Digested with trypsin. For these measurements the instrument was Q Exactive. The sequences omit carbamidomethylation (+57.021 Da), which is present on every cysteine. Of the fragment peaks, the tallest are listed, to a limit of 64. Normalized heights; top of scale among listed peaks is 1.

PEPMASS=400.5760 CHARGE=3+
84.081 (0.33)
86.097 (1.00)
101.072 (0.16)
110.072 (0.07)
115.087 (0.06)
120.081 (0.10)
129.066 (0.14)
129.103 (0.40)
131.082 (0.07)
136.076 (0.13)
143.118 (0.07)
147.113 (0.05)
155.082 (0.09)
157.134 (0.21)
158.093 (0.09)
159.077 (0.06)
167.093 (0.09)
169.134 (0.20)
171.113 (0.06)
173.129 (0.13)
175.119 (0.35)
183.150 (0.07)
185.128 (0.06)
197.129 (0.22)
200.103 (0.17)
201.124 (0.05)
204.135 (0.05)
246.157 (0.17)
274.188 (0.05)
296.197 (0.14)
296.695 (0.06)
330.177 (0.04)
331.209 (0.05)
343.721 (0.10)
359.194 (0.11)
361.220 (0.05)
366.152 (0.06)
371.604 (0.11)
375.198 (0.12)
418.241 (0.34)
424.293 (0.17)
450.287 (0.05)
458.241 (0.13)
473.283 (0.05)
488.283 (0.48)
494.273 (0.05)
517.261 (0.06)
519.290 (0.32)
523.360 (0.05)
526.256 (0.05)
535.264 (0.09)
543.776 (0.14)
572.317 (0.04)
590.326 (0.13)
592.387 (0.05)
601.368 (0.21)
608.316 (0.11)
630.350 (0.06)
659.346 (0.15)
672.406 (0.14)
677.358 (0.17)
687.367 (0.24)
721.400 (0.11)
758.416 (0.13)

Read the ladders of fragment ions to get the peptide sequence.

From precursor m/z 400.5760 and charge 3+, the neutral mass comes to 1198.706 Da.

Beginning at water plus a proton (19.018), read the y ions from the C-terminus:
y1 175.119: +156.101 = R
y2 274.188: +99.069 = V
y3 361.220: +87.032 = S
y4 418.241: +57.021 = G
y5 519.290: +101.049 = T
y6 590.326: +71.036 = A
y7 677.358: +87.032 = S
Beyond the last y ion, up to the whole peptide (MH+): 522.36 = a gap, not read here

With a proton (1.007) as the starting point, the b ladder from the N-terminus reads:
b 424.293: +423.286 = a gap, not read here
b 523.360: +99.067 = V

These singly charged ions give only part of the sequence: <423.286>VSATGSVR.

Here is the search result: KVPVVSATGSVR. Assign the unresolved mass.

Gap 423.286 -> KVPV (423.285)
The peptide's calculated mass is 1198.703 Da.

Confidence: 99%
Fragment assignments: 84.081 (imm K-17), 158.093 (y1-17), 175.119 (y1), 204.135 (b4-17^2+), 274.188 (y2), 296.197 (VPV internal), 296.695 (b6-18^2+), 330.177 (y7-18^2+), 359.194 (VSAT internal), 361.220 (y3), 418.241 (y4), 424.293 (b4), 519.290 (y5), 523.360 (b5), 572.317 (y6-18), 590.326 (y6), 592.387 (b6-18), 659.346 (y7-18), 677.358 (y7), 758.416 (y8-18)